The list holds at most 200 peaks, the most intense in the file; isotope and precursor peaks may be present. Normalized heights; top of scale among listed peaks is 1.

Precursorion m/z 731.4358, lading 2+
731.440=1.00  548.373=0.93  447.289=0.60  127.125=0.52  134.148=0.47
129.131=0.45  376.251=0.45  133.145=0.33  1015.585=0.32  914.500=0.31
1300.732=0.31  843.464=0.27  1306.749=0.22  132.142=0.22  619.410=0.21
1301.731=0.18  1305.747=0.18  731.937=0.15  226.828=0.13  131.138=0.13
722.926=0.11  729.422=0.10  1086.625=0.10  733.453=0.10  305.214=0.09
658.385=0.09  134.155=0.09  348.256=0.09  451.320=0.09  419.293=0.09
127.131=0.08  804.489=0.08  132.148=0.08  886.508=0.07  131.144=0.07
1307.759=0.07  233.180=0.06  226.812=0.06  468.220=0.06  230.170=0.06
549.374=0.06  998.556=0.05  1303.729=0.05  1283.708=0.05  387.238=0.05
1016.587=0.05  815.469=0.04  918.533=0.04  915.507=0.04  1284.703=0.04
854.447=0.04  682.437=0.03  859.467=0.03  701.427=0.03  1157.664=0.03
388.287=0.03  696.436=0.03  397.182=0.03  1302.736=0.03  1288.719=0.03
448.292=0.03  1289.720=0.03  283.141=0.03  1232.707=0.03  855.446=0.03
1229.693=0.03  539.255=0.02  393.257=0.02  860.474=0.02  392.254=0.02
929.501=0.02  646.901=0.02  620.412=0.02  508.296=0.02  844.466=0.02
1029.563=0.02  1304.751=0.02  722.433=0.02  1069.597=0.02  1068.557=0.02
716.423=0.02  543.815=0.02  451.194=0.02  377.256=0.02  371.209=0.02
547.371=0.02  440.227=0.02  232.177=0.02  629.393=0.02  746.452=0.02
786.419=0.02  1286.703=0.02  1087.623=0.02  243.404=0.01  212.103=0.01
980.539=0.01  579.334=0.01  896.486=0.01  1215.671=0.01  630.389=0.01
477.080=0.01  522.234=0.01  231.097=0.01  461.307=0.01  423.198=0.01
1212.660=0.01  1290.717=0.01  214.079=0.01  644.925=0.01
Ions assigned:
m/z 451.320: y1
m/z 548.373: y2
m/z 619.410: y3
m/z 733.453: y4
m/z 804.489: y5
m/z 918.533: y6
m/z 1015.585: y7
m/z 508.296: y7²⁺
m/z 1086.625: y8
m/z 543.815: y8²⁺
m/z 376.251: b1
m/z 447.289: b2
m/z 658.385: b4
m/z 729.422: b5
m/z 843.464: b6
m/z 914.500: b7
m/z 716.423: y4-NH3
m/z 998.556: y7-NH3
m/z 1069.597: y8-NH3
m/z 896.486: b7-H2O
m/z 348.256: a1
m/z 419.293: a2
m/z 630.389: a4
m/z 701.427: a5
m/z 815.469: a6
m/z 886.508: a7
m/z 722.433: prec-H2O²⁺
m/z 722.926: prec-NH3²⁺
m/z 731.440: prec²⁺
m/z 212.103: internal-PN
m/z 283.141: internal-APN
m/z 397.182: internal-PNAN
m/z 468.220: internal-PNANA
m/z 305.214: intact tag
m/z 127.125: tag reporter
m/z 127.131: tag reporter
m/z 129.131: tag reporter
m/z 131.138: tag reporter
m/z 131.144: tag reporter
m/z 132.142: tag reporter
m/z 132.148: tag reporter
m/z 133.145: tag reporter
m/z 134.148: tag reporter
m/z 134.155: tag reporter
m/z 377.256: b1 isotope
m/z 448.292: b2 isotope
m/z 549.374: y2 isotope
m/z 620.412: y3 isotope
m/z 731.937: prec²⁺ isotope
m/z 844.466: b6 isotope
m/z 915.507: b7 isotope
m/z 1016.587: y7 isotope
m/z 1087.623: y8 isotope
Proposed peptide: (tmtpro)-AAPNANAPK(tmtpro)
Confidence: secure, 99%
Next best: none in contention
Modified residues: a TMTpro tag on the N-terminus and a TMTpro tag on K9; Molecular formula: C52[13C]14H110N14[15N]4O18; Bonds covered: 8 of 8; Protein match: ABC-type Dipeptide transport protein, periplasmic (dppA, Q6MQU9); Location: 22-30; Taxon: Bdellovibrio bacteriovorus; Measured neutral mass: 1460.857 Da; Peptide ends: one end was not made by the enzyme

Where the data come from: The protein sample was treated with trypsin for digestion. The data come from Orbitrap Fusion Lumos.